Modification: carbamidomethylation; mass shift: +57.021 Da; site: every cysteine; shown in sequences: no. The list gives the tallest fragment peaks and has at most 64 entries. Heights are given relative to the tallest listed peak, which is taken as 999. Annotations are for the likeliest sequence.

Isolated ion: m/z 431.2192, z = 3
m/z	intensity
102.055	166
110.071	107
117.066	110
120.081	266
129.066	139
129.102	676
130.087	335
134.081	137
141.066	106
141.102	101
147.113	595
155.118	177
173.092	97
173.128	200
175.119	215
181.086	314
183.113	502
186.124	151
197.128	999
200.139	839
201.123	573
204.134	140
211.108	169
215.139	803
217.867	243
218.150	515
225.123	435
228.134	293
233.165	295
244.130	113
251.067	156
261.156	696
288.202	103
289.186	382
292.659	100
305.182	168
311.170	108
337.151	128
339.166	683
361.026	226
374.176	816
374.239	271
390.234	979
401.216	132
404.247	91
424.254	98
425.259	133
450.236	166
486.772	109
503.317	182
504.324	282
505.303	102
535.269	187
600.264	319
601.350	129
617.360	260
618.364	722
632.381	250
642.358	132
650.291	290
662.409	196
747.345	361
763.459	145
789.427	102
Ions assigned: [(147.113, "y1"), (305.182, "y3"), (404.247, "y4"), (505.303, "y5"), (642.358, "y6"), (789.427, "y7"), (228.134, "b2"), (650.291, "b5"), (129.102, "y1-H2O"), (130.087, "y1-NH3"), (450.236, "y8-H2O^2"), (211.108, "b2-NH3"), (311.170, "b3-CH4SO"), (200.139, "a2"), (110.071, "imm H"), (120.081, "imm F")]
Call: NLM(+15.99)QFHTVGTK (prob. 98%)
Elemental formula: C56H90N16O17S
Theoretical neutral mass: 1290.6391 Da
Error: -2.5 ppm
Intensity explained: 23%
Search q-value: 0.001
From protein: ATP-dependent RNA helicase DHX30 (DHX30, Q7L2E3)
Protein's organism: Homo sapiens

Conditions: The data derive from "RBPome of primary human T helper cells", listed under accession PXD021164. Species: Homo sapiens. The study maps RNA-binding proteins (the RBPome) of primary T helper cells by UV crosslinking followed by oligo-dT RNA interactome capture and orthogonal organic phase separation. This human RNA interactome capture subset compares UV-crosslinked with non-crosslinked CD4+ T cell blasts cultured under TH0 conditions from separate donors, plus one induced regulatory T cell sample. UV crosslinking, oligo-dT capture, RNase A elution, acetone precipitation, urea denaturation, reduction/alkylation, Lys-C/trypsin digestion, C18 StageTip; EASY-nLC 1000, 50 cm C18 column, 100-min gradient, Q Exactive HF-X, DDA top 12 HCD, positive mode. Conditions of this sample: material: CD4+ T helper cells (TH0 culture); treatment: UV crosslinking; extract: oligo-dT RNA interactome capture eluate, RNase treated. The protease here was trypsin. For these spectra the fragmentation method was HCD.